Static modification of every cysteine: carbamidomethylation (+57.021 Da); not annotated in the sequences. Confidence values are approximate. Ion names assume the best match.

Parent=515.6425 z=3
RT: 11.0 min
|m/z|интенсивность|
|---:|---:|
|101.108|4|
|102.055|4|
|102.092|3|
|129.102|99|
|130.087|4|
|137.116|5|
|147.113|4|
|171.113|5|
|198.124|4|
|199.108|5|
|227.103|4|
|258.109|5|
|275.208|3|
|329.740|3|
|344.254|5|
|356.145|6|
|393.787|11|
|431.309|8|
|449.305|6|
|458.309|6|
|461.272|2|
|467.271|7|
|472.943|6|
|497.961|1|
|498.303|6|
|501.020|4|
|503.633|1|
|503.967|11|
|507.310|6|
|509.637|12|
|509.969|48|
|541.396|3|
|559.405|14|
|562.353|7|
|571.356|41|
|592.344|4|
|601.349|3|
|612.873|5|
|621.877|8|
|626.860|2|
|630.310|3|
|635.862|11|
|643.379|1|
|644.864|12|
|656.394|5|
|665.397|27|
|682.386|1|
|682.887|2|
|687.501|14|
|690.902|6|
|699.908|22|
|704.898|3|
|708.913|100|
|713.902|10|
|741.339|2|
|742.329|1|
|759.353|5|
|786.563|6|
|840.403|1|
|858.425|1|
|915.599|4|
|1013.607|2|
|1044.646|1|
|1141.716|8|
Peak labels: 147.113 [y1]; 275.208 [y2]; 431.309 [y3]; 559.405 [y4]; 687.501 [y5]; 344.254 [y5^2]; 786.563 [y6]; 393.787 [y6^2]; 458.309 [y7^2]; 1044.646 [y8]; 1141.716 [y9]; 571.356 [y9^2]; 621.877 [y10^2]; 665.397 [y11^2]; 708.913 [y12^2]; 472.943 [y12^3]; 630.310 [b6]; 759.353 [b7]; 858.425 [b8]; 635.862 [b11^2]; 699.908 [b12^2]; 129.102 [y1-H2O]; 130.087 [y1-NH3]; 541.396 [y4-H2O]; 449.305 [y7-H2O^2]; 562.353 [y9-H2O^2]; 612.873 [y10-H2O^2]; 656.394 [y11-H2O^2]; 198.124 [b2-H2O]; 199.108 [b2-NH3]; 741.339 [b7-H2O]; 742.329 [b7-NH3]; 840.403 [b8-H2O]; 626.860 [b11-H2O^2]; 690.902 [b12-H2O^2]; 101.108 [a1]; 509.637 [precursor-H2O^3]; 509.969 [precursor-NH3^3]; 227.103 [internal PE]; 356.145 [internal PEE]; 102.055 [imm. E]
Ranking: {"KSSTPEEVKKRKK": 0.99}
Chemical formula: C66H121N21O21 | Share of listed intensity explained: 84% | Measured neutral mass: 1543.906 Da | Order not shown by the fragments: none

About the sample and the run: The sample is from Homo sapiens. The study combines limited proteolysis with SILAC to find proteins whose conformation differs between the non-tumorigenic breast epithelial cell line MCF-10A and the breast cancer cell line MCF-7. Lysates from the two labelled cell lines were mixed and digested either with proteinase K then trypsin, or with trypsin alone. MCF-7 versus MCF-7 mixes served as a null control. Recorded for this sample: material: cell lysate; method: SILAC, Q Exactive; silac pair: MCF-10A vs MCF-7. Enzyme: trypsin. Note that fragmentation was by HCD.